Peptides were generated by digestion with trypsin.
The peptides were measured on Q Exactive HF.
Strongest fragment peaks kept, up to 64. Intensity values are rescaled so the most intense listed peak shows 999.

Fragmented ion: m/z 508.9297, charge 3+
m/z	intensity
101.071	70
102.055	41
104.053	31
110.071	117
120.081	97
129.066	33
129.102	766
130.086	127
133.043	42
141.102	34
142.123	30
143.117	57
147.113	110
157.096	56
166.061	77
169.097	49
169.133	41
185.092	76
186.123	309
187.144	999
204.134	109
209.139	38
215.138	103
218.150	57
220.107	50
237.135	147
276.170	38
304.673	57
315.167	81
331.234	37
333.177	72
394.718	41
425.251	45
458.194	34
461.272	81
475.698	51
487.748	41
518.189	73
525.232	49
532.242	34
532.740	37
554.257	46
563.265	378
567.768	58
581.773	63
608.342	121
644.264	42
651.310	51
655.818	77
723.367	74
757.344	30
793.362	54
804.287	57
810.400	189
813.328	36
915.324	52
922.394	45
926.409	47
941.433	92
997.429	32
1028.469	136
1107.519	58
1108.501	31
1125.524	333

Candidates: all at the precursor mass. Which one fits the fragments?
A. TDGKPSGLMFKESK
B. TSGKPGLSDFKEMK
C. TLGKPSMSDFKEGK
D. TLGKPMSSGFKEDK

C: TLGKPSMSDFKEGK. Matched b and y fragment ions: 1 for A, 1 for B, 14 for C and 8 for D.

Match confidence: 0.99
Annotation: 147.113 (y(1)), 204.134 (y(2)), 333.177 (y(3)), 461.272 (y(4)), 608.342 (y(5)), 304.673 (y(5)(2+)), 723.367 (y(6)), 810.400 (y(7)), 941.433 (y(8)), 1028.469 (y(9)), 1125.524 (y(10)), 563.265 (y(10)(2+)), 655.818 (y(12)(2+)), 215.138 (b(2)), 129.102 (y(1)-H2O), 130.086 (y(1)-NH3), 186.123 (y(2)-H2O), 315.167 (y(3)-H2O), 1107.519 (y(10)-H2O), 1108.501 (y(10)-NH3), 554.257 (y(10)-H2O(2+)), 187.144 (a(2)), 157.096 (internal-PS-CO), 185.092 (internal-PS), 276.170 (internal-FK), 518.189 (internal-PSMSD), 102.055 (Imm-E), 104.053 (Imm-M), 120.081 (Imm-F)